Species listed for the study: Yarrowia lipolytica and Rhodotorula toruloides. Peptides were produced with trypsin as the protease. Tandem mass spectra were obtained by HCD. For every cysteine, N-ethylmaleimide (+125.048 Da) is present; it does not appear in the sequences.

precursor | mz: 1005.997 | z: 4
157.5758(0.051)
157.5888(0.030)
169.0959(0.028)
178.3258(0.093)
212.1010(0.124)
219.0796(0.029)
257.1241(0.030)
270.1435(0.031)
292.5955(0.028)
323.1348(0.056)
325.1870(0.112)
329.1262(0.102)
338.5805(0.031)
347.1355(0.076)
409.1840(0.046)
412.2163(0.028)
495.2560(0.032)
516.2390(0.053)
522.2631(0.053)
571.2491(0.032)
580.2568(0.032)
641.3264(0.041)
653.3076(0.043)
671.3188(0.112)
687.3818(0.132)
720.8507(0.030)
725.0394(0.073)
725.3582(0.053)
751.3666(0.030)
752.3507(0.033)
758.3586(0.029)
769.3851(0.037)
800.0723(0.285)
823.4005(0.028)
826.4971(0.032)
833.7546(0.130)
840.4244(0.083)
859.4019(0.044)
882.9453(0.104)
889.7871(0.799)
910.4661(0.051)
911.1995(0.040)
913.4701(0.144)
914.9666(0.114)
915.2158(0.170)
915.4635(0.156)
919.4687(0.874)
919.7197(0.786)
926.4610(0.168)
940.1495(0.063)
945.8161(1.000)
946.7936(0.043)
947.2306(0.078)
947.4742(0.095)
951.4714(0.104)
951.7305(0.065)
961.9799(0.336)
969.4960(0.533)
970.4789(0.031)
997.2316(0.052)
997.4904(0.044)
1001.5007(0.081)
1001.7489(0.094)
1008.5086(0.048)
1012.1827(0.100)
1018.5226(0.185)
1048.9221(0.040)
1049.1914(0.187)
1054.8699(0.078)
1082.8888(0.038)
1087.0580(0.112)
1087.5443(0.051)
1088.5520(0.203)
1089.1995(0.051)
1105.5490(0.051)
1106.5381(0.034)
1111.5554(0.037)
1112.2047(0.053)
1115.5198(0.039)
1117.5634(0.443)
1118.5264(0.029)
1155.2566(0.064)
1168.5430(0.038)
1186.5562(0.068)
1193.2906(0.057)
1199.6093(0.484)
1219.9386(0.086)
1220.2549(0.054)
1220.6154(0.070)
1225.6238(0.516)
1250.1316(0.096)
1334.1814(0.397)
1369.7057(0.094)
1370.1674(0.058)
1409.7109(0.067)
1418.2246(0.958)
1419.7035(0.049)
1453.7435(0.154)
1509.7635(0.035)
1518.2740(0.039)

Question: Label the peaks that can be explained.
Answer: {"687.3818": "y7", "720.8507": "y14²⁺", "882.9453": "y17²⁺", "926.4610": "y18²⁺", "961.9799": "y19²⁺", "1018.5226": "y20²⁺", "1087.0580": "y21²⁺", "725.0394": "y21³⁺", "1199.6093": "y23²⁺", "800.0723": "y23³⁺", "1250.1316": "y24²⁺", "833.7546": "y24³⁺", "1334.1814": "y26²⁺", "889.7871": "y26³⁺", "1369.7057": "y27²⁺", "913.4701": "y27³⁺", "1418.2246": "y28²⁺", "945.8161": "y28³⁺", "1453.7435": "y29²⁺", "969.4960": "y29³⁺", "1012.1827": "y30³⁺", "1054.8699": "y31³⁺", "1088.5520": "y32³⁺", "1117.5634": "y33³⁺", "1155.2566": "y34³⁺", "1225.6238": "y36³⁺", "919.4687": "y36⁴⁺", "219.0796": "b2", "347.1355": "b3", "671.3188": "b6", "758.3586": "b7", "859.4019": "b8", "1115.5198": "b10", "1186.5562": "b11", "1112.2047": "b32³⁺", "1409.7109": "y28-NH3²⁺", "329.1262": "b3-H2O", "653.3076": "b6-H2O", "1168.5430": "b11-H2O", "1001.5007": "prec-H2O⁴⁺", "1001.7489": "prec-NH3⁴⁺", "169.0959": "AP internal", "257.1241": "QQ internal", "270.1435": "PAT internal", "325.1870": "PNL internal", "495.2560": "PATPQ internal", "641.3264": "PNLSTQ internal", "919.7197": "y36⁴⁺+i"}

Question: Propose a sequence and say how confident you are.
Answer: MSQPNLSTQQAPAPATPQHLASPARPGQPMQDVGATPSR - 99%